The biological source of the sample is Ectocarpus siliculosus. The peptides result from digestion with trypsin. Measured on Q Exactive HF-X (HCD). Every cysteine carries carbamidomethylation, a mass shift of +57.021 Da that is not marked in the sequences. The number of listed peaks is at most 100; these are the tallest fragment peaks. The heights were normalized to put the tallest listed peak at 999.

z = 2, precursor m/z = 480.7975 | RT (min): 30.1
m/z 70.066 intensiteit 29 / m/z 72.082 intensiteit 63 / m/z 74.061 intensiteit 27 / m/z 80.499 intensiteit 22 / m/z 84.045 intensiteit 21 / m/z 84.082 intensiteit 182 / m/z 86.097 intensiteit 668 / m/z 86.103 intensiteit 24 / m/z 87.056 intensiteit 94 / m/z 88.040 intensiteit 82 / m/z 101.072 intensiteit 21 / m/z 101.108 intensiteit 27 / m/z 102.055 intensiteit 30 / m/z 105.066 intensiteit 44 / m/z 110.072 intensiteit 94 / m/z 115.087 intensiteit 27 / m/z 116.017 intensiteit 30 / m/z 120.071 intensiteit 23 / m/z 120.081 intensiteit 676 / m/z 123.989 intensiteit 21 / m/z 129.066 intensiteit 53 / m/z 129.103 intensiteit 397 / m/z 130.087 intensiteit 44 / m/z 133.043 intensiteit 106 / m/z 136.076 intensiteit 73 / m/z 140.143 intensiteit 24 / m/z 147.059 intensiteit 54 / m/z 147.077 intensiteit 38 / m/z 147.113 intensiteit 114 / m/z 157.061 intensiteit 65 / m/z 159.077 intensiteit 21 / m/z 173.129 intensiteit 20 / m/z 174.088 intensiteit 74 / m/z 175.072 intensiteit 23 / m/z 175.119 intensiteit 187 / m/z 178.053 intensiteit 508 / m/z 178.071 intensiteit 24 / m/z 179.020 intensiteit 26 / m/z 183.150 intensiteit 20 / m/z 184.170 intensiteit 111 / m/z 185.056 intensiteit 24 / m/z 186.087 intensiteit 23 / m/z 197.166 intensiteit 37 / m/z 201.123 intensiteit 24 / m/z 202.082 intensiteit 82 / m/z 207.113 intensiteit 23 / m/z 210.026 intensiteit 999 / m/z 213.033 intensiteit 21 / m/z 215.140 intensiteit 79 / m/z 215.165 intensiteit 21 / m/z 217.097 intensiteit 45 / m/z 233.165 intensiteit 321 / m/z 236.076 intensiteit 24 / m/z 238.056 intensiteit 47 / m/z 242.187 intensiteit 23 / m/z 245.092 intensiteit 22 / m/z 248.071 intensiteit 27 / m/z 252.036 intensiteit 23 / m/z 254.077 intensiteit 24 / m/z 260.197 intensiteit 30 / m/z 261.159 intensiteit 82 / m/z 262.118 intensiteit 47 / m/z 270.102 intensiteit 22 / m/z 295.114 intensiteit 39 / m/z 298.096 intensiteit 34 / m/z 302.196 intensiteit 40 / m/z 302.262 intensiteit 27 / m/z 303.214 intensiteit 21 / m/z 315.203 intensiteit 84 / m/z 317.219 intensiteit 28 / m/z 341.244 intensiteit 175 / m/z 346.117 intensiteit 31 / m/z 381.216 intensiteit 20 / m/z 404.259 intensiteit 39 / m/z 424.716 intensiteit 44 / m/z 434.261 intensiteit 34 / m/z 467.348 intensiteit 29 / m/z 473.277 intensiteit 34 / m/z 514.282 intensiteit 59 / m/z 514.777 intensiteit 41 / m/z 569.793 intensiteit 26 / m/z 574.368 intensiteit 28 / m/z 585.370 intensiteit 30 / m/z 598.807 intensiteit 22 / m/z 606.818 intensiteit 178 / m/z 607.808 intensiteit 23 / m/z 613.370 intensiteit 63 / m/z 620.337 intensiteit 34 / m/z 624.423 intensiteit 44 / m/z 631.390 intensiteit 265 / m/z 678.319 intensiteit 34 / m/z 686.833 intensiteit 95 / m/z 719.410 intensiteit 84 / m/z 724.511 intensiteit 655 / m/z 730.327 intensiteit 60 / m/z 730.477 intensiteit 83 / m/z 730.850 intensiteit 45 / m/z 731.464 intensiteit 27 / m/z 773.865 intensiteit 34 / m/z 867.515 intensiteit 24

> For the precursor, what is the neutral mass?
959.580 Da, from (m/z − 1.00728) × 2.

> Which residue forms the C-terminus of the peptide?
Lysine [K].

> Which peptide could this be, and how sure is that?
KIVFSAPAK, probability 0.98

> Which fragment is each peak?
147.113 = y1 | 315.203 = y3 | 473.277 = y5 | 620.337 = y6 | 719.410 = y7 | 242.187 = b2 | 129.103 = y1-H2O | 130.087 = y1-NH3 | 201.123 = y2-NH3 | 101.108 = a1 | 70.066 = imm P | 72.082 = imm V | 84.082 = imm K-NH3 | 86.097 = imm L/I | 120.081 = imm F

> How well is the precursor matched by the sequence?
Against the calculated m/z of 480.7975, the error is 0.0 ppm.

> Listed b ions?
b2.